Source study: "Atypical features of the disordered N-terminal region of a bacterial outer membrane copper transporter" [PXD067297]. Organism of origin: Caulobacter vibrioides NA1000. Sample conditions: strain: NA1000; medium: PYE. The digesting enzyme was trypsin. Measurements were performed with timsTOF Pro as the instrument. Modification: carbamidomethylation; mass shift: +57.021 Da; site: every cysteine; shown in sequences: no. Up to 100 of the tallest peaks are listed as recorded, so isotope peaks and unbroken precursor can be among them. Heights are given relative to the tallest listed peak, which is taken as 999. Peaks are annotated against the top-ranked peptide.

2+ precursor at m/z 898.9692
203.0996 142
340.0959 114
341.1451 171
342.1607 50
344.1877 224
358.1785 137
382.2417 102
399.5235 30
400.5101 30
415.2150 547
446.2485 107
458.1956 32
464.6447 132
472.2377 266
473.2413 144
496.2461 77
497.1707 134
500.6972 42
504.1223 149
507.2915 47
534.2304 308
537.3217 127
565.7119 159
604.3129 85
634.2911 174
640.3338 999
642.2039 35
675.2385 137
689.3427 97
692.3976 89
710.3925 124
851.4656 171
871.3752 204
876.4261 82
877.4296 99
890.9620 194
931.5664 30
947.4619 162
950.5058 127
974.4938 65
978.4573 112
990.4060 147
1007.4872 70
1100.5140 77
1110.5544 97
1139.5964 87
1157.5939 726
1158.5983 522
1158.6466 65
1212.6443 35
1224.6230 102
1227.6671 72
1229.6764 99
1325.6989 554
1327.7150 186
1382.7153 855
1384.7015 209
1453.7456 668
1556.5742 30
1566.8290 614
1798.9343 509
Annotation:
634.29	y6
876.43	y8 +EL
947.46	y9 +A
1157.59	y11 +PI
1325.70	y13 +PA
1382.72	y14 +G
1453.75	y15 +A
1566.83	y16 +I
344.19	b3 +TEI
415.22	b4 +A
472.24	b5 +G
640.33	b7 +PA
1139.60	y11-18
203.10	a2
473.24	b5 M+1
1158.60	y11 M+1
Likeliest peptide: TEIAGPAPIAELVDMGGR [90%]
Formula: C77H129N21O26S
Calculated mass: 1795.9138 Da
Backbone bonds with an ion: 8 of 17
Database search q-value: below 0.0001
Order not shown by the fragments: T1-E2, P6-A7, P8-I9, E11-L12, V13-R18